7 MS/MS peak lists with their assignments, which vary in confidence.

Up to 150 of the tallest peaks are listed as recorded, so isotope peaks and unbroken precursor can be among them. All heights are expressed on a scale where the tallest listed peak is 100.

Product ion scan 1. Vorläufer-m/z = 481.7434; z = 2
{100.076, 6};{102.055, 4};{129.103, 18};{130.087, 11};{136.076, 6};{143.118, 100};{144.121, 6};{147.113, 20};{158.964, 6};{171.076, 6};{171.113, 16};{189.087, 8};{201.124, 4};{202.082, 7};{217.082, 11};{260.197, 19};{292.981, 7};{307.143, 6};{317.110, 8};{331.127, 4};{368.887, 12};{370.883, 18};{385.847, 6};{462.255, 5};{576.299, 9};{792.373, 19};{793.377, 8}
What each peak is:
- imm. E, 102.055
- y1-H2O, 129.103
- y1-NH3, 130.087
- a2, 143.118
- a2 iso1, 144.121
- y1, 147.113
- b2, 171.113
- internal-SE-CO, 189.087
- internal-LS, 201.124
- internal-NS, 202.082
- internal-SE, 217.082
- y2, 260.197
- internal-NSD, 317.110
- internal-SEN, 331.127
- y4, 462.255
- y5, 576.299
- y7, 792.373
- y7 iso1, 793.377
Likeliest peptide: GLSENSDLK (prob. 99%)
Mods: none | Taxon: Rattus norvegicus | Neutral mass: 961.472 Da

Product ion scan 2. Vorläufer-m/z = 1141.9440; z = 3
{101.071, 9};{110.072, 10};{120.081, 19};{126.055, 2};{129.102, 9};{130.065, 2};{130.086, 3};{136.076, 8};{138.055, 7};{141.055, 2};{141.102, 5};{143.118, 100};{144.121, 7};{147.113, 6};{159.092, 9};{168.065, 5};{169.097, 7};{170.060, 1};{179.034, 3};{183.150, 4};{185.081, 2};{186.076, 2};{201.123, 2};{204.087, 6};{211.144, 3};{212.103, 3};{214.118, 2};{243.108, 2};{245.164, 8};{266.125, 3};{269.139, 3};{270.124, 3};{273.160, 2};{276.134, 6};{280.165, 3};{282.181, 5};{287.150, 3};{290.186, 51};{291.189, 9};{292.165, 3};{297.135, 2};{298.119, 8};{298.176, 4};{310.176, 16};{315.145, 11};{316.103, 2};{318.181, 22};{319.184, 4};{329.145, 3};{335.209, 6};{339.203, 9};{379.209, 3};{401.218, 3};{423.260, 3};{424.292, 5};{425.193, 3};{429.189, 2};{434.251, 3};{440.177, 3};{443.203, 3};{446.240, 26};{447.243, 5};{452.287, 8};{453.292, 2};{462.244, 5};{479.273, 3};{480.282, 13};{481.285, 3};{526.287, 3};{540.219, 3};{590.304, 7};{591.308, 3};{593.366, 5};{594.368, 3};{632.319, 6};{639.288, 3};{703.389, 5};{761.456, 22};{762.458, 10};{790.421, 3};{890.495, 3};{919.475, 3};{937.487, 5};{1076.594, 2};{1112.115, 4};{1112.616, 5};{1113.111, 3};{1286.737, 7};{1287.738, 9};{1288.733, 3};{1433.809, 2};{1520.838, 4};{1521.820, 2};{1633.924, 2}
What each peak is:
- imm. Q, 101.071
- imm. H, 110.072
- imm. F, 120.081
- y1-H2O, 129.102
- y1-NH3, 130.086
- imm. Y, 136.076
- internal-PA-CO, 141.102
- a1, 143.118
- a1 iso1, 144.121
- y1, 147.113
- imm. W, 159.092
- internal-PA, 169.097
- internal-LP-CO, 183.150
- internal-LS, 201.123
- internal-LP, 211.144
- internal-PGG, 212.103
- internal-NV, 214.118
- internal-QN, 243.108
- internal-HQ, 266.125
- internal-FQ, 276.134
- internal-PLS-H2O, 280.165
- internal-PAL, 282.181
- internal-QW-CO, 287.150
- a2, 290.186
- a2 iso1, 291.189
- y2-H2O, 292.165
- internal-PLS, 298.176
- y2, 310.176
- internal-QW, 315.145
- b2, 318.181
- b2 iso1, 319.184
- internal-NVD, 329.145
- internal-PALG, 339.203
- internal-LHQ, 379.209
- y3, 423.260
- internal-WQN, 429.189
- internal-QWQ, 443.203
- b3, 446.240
- b3 iso1, 447.243
- internal-PALGI, 452.287
- internal-PALGI iso1, 453.292
- internal-PGGLH, 462.244
- y4, 480.282
- y4 iso1, 481.285
- internal-PLSVE, 526.287
- internal-PGGLHQ, 590.304
- internal-PGGLHQ iso1, 591.308
- y5, 593.366
- y5 iso1, 594.368
- b4, 632.319
- y7, 761.456
- y7 iso1, 762.458
- y8, 890.495
- y10, 1076.594
- y21 2+, 1112.115
- y21 2+ iso1, 1112.616
- y21 2+ iso2, 1113.111
- y12, 1286.737
- y12 iso1, 1287.738
- y12 iso2, 1288.733
- y13, 1433.809
- y14, 1520.838
- y15, 1633.924
Likeliest peptide: (cam)-IFQWQNVDLPGGLHQLSFPLSVEPALGIYK (prob. 75%)
Neutral mass: 3422.810 Da

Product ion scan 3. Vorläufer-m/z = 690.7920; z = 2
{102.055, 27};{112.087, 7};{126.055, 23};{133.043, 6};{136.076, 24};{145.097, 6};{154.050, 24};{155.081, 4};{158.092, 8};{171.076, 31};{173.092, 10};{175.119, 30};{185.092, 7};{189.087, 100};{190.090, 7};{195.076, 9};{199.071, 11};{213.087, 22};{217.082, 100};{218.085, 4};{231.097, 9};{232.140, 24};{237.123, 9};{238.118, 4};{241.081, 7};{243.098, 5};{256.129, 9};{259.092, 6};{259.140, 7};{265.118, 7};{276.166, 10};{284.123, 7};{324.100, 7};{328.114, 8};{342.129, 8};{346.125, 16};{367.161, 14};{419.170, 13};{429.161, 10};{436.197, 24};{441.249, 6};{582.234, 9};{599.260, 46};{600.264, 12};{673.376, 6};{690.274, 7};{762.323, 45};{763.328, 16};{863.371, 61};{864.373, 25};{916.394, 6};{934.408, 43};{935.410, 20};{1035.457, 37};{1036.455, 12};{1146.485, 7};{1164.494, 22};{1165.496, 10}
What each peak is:
- imm. E, 102.055
- imm. R-NH3, 112.087
- imm. C(cam), 133.043
- imm. Y, 136.076
- internal-TA-CO, 145.097
- internal-TA-H2O, 155.081
- y1-NH3, 158.092
- internal-TA, 173.092
- y1, 175.119
- internal-DT-CO, 189.087
- internal-DT-CO iso1, 190.090
- internal-DT-H2O, 199.071
- b2-H2O, 213.087
- internal-DT, 217.082
- internal-DT iso1, 218.085
- b2, 231.097
- internal-TY-CO, 237.123
- y2-NH3, 259.140
- internal-TY, 265.118
- y2, 276.166
- internal-YC(cam), 324.100
- b3-H2O, 328.114
- b3, 346.125
- y3-NH3, 419.170
- b4-H2O, 429.161
- y3, 436.197
- y4-NH3, 582.234
- y4, 599.260
- y4 iso1, 600.264
- y5, 762.323
- y5 iso1, 763.328
- y6, 863.371
- y6 iso1, 864.373
- y7-H2O, 916.394
- y7, 934.408
- y7 iso1, 935.410
- y8, 1035.457
- y8 iso1, 1036.455
Likeliest peptide: TEDTATYYC(cam)TR (prob. 75%)
Neutral mass: 1379.569 Da

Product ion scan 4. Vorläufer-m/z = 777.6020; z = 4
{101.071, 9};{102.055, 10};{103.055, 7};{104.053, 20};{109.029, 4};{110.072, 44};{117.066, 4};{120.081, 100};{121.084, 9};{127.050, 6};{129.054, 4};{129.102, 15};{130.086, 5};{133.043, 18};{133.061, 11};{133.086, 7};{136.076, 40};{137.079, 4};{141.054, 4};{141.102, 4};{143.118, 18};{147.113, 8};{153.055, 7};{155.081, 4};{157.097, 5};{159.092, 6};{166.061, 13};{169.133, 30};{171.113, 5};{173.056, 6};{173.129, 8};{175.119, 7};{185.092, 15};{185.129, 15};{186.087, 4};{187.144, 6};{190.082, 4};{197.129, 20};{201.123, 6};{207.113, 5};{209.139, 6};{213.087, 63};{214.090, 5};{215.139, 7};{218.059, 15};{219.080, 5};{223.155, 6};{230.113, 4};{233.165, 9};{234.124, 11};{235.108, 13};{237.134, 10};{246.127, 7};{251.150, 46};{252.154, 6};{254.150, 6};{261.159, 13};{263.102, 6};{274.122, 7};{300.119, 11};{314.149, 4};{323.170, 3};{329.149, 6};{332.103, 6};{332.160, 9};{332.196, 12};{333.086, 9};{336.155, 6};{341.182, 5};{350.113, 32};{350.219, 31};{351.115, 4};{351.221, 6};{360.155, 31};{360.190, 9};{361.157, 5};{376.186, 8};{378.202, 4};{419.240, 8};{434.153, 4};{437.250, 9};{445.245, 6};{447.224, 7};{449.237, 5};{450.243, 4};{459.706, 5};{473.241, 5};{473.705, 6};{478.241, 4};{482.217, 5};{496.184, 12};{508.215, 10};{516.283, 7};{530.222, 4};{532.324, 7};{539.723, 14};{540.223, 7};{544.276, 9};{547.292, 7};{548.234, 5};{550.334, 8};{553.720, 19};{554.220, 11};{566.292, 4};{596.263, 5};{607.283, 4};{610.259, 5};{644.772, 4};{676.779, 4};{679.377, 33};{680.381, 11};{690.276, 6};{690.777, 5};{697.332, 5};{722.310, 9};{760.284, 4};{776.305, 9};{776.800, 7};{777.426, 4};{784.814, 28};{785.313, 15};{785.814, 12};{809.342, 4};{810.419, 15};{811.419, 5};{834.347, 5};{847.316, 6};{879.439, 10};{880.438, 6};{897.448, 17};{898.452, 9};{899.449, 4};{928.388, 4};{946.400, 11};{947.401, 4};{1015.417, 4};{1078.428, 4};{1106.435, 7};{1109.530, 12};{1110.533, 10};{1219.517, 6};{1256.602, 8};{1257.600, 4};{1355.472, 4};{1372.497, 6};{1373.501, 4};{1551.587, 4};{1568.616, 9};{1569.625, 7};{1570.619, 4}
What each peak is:
- imm. E, 102.055
- imm. M, 104.053
- imm. H, 110.072
- imm. F, 120.081
- imm. F iso1, 121.084
- imm. C(cam), 133.043
- y1, 133.061
- y2-NH3, 173.056
- y2, 190.082
- a2, 223.155
- b2, 251.150
- b2 iso1, 252.154
- internal-PVG, 254.150
- internal-SPD, 300.119
- y3-H2O, 332.103
- internal-FLA, 332.196
- y3-NH3, 333.086
- internal-PVGS, 341.182
- y3, 350.113
- b3, 350.219
- y3 iso1, 351.115
- b3 iso1, 351.221
- internal-PDF, 360.155
- internal-PDF iso1, 361.157
- internal-DFL, 376.186
- b4-H2O, 419.240
- internal-C(cam)IC(cam), 434.153
- b4, 437.250
- internal-DFLA, 447.224
- internal-PDFL, 473.241
- internal-PVGSH, 478.241
- b5-H2O, 532.324
- internal-PDFLA, 544.276
- b5, 550.334
- internal-PVGSHE, 607.283
- b6, 679.377
- b6 iso1, 680.381
- y6, 760.284
- y14 2+, 784.814
- y14 2+ iso1, 785.313
- y14 2+ iso2, 785.814
- b7, 810.419
- b7 iso1, 811.419
- y15 2+, 834.347
- y7, 847.316
- b8-H2O, 879.439
- b8-H2O iso1, 880.438
- b8, 897.448
- b8 iso1, 898.452
- b8 iso2, 899.449
- b10, 1109.530
- b10 iso1, 1110.533
- b11, 1256.602
- b11 iso1, 1257.600
- y12-NH3, 1355.472
- y12, 1372.497
- y12 iso1, 1373.501
- y14-NH3, 1551.587
- y14, 1568.616
- y14 iso1, 1569.625
- y14 iso2, 1570.619
Likeliest peptide: IHVSLEMSPDFLAVPVGSHEDSHC(cam)IC(cam)GN (prob. 90%)
Mods: carbamidomethylation on C24 and carbamidomethylation on C26 | Neutral mass: 3106.379 Da | Peptide ends: one end was not made by the enzyme

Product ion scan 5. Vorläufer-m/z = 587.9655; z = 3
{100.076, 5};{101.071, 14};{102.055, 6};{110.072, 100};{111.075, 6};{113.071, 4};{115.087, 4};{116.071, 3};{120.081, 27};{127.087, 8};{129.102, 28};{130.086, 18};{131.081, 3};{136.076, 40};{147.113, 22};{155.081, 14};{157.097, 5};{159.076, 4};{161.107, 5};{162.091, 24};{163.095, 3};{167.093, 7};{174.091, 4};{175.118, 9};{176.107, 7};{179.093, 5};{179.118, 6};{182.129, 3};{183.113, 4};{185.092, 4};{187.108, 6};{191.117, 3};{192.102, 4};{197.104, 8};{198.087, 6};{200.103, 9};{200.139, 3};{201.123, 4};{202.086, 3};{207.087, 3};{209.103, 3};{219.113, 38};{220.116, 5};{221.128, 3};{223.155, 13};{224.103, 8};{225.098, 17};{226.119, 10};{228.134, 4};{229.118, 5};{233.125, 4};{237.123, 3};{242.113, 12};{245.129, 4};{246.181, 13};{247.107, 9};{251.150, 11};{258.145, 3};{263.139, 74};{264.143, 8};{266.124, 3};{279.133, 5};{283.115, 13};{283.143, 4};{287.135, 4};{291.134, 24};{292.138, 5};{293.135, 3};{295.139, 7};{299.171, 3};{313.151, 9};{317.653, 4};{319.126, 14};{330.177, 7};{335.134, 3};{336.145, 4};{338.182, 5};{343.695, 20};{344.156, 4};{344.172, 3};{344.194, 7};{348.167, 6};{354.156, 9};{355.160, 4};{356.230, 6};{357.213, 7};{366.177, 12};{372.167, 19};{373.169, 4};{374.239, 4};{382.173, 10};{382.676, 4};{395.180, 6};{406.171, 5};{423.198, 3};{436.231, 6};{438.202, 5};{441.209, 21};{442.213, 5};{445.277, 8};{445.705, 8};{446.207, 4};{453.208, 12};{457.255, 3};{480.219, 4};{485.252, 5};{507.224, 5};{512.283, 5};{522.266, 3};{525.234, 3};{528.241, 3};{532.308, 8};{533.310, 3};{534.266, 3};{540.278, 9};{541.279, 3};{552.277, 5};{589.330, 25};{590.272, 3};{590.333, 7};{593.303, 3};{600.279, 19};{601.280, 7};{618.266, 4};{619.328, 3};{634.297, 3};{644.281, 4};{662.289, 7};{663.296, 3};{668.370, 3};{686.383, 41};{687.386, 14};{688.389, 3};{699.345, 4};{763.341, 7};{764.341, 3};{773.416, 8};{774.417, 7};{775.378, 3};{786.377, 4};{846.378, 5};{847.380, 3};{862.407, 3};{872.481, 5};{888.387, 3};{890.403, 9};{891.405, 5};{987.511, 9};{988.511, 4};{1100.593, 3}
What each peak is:
- a1, 100.076
- imm. Q, 101.071
- imm. H, 110.072
- imm. H iso1, 111.075
- imm. F, 120.081
- internal-PG-CO, 127.087
- y1-H2O, 129.102
- y1-NH3, 130.086
- internal-SA-CO, 131.081
- imm. Y, 136.076
- y1, 147.113
- internal-PG, 155.081
- internal-SP-CO, 157.097
- internal-SA, 159.076
- internal-SP, 185.092
- internal-VS, 187.108
- internal-SH-CO, 197.104
- internal-AQ, 200.103
- internal-QV-CO, 200.139
- internal-ID-CO, 201.123
- internal-SH-H2O, 207.087
- internal-HI-CO, 223.155
- internal-SPG-H2O, 224.103
- internal-SH, 225.098
- internal-QV, 228.134
- internal-ID, 229.118
- internal-SPG, 242.113
- y2, 246.181
- internal-HI, 251.150
- y5-NH3 2+, 258.145
- a2, 263.139
- a2 iso1, 264.143
- internal-SAQ, 287.135
- b2, 291.134
- b2 iso1, 292.138
- internal-AQV, 299.171
- internal-PGSA, 313.151
- internal-SHI, 338.182
- y7 2+, 343.695
- internal-GSAQ, 344.156
- y7 2+ iso1, 344.194
- internal-FSH-H2O, 354.156
- internal-FSH-H2O iso1, 355.160
- y3-H2O, 356.230
- y3-NH3, 357.213
- internal-HID, 366.177
- internal-FSH, 372.167
- internal-FSH iso1, 373.169
- y3, 374.239
- b3, 438.202
- internal-PGSAQ, 441.209
- internal-PGSAQ iso1, 442.213
- y4, 445.277
- b7 2+, 445.705
- b7 2+ iso1, 446.207
- internal-SHID, 453.208
- y10-H2O 2+, 485.252
- b4-H2O, 507.224
- b4, 525.234
- y5, 532.308
- y5 iso1, 533.310
- internal-PGSAQV, 540.278
- internal-PGSAQV iso1, 541.279
- y12 2+, 619.328
- a5, 634.297
- b5-H2O, 644.281
- b5, 662.289
- b5 iso1, 663.296
- y7-H2O, 668.370
- y7, 686.383
- y7 iso1, 687.386
- y7 iso2, 688.389
- y8, 773.416
- y8 iso1, 774.417
- b6, 775.378
- a7, 862.407
- y9, 872.481
- b7, 890.403
- b7 iso1, 891.405
- y10, 987.511
- y10 iso1, 988.511
- y11, 1100.593
Likeliest peptide: (+26)-TYFSHIDVSPGSAQVK (prob. 90%)
Mods: an acetaldehyde adduct on the N-terminus | Neutral mass: 1760.875 Da

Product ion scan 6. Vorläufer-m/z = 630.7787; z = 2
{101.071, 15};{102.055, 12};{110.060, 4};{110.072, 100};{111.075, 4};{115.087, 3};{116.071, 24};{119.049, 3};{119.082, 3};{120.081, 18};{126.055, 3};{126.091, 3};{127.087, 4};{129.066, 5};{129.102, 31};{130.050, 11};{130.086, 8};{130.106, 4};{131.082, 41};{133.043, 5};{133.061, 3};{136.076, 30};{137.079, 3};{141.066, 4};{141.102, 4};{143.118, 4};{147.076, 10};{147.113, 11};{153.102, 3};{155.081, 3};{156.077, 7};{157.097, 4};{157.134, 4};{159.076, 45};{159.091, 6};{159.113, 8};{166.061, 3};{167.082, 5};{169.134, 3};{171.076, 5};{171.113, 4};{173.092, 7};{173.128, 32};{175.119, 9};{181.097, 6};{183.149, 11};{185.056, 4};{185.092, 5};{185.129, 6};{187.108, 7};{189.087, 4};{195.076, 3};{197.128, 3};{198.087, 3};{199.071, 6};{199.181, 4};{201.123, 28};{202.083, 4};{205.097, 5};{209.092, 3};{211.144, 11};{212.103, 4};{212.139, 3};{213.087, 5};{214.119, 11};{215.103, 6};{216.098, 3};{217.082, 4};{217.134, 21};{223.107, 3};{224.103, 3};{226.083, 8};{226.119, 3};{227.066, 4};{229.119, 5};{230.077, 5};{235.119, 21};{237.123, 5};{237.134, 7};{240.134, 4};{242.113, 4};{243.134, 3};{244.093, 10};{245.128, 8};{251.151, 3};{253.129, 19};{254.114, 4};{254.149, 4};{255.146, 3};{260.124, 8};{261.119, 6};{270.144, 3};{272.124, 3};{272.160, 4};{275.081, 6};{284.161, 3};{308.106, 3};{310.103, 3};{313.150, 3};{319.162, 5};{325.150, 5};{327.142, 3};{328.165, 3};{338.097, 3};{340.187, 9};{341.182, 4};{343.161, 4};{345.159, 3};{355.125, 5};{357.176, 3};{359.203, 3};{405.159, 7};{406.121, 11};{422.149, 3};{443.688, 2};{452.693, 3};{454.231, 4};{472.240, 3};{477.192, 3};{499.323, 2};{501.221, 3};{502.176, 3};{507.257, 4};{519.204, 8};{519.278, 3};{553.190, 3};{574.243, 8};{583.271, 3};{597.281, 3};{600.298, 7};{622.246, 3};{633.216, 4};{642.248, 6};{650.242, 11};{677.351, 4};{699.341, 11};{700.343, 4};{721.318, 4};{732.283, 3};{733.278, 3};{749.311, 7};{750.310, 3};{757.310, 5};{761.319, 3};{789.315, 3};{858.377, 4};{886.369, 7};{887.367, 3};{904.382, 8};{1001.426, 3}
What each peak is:
- imm. H, 110.072
- imm. H iso1, 111.075
- y1, 116.071
- imm. F, 120.081
- a2, 131.082
- imm. C(cam), 133.043
- b2-H2O, 141.066
- b2, 159.076
- y2-H2O, 235.119
- b3-H2O, 242.113
- y2, 253.129
- b3, 260.124
- internal-ATP, 270.144
- internal-NMV, 345.159
- b4, 357.176
- internal-PFC(cam), 405.159
- internal-C(cam)NM, 406.121
- internal-FC(cam)N, 422.149
- y7 2+, 452.693
- y8 2+, 501.221
- internal-PFC(cam)N, 519.204
- internal-FC(cam)NM, 553.190
- y5, 597.281
- internal-PFC(cam)NM, 650.242
- internal-PFC(cam)NMV, 749.311
- internal-PFC(cam)NMV iso1, 750.310
- y6, 757.310
- y7, 904.382
- y8, 1001.426
Likeliest peptide: SATPFC(cam)NMVHP (prob. 99%)
Mods: carbamidomethylation on C6 | Taxon: Rattus norvegicus | Neutral mass: 1259.543 Da | Peptide ends: one end was not made by the enzyme

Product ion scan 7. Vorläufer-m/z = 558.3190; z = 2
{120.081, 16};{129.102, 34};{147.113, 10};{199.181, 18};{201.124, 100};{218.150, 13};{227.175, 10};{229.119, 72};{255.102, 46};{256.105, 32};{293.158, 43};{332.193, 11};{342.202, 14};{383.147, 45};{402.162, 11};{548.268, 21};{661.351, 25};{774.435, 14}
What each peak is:
- y1-H2O, 129.102
- y1, 147.113
- internal-IL-CO, 199.181
- a2, 201.124
- y2, 218.150
- internal-IL, 227.175
- b2, 229.119
- y3, 332.193
- b3, 342.202
- internal-SQ(deam)NA, 402.162
- y5, 548.268
- y6, 661.351
- y7, 774.435
Likeliest peptide: DILLISQ(deam)NAK (prob. 85%); else DILLISQN(deam)AK (prob. 15%)
Localization is not certain.
Mods: deamidation on Q7 | Neutral mass: 1114.623 Da

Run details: Source organism: Rattus norvegicus. Enzyme: trypsin.